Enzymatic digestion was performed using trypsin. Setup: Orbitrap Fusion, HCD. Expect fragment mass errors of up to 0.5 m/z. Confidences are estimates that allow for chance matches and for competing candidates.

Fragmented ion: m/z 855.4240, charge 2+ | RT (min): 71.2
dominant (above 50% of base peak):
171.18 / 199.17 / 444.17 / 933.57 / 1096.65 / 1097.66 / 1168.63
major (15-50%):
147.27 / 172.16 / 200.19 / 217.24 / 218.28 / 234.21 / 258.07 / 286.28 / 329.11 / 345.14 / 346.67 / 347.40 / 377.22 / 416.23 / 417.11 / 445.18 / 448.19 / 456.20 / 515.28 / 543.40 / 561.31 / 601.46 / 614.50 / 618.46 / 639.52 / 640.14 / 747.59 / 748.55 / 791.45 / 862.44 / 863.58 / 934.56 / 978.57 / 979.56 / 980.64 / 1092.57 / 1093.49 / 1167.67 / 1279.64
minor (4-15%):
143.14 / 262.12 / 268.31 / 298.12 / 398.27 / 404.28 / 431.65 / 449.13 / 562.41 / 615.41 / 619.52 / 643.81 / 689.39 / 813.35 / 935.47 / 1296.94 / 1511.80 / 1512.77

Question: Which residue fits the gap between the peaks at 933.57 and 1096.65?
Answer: The observed gap, 163.08, agrees with the residue mass of tyrosine (Y), 163.06.

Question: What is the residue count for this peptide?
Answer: 15 residues in total.

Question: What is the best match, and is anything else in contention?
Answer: {"VVSEQAYADWLTEAK": "firm"}

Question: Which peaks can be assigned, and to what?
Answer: 147.27 is y1; 218.28 is y2; 347.40 is y3; 448.19 is y4; 561.31 is y5; 747.59 is y6; 862.44 is y7; 933.57 is y8; 1096.65 is y9; 1167.67 is y10; 1511.80 is y13; 199.17 is b2; 286.28 is b3; 543.40 is b5; 614.50 is b6; 639.52 is y11-H2O++; 268.31 is b3-H2O; 171.18 is a2; 515.28 is a5; 449.13 is y4 isotope; 562.41 is y5 isotope; 748.55 is y6 isotope; 934.56 is y8 isotope; 1512.77 is y13 isotope

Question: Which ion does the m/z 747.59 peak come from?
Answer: Peak at m/z 747.59, assigned y6: the last 6 residues (WLTEAK), charge 1+.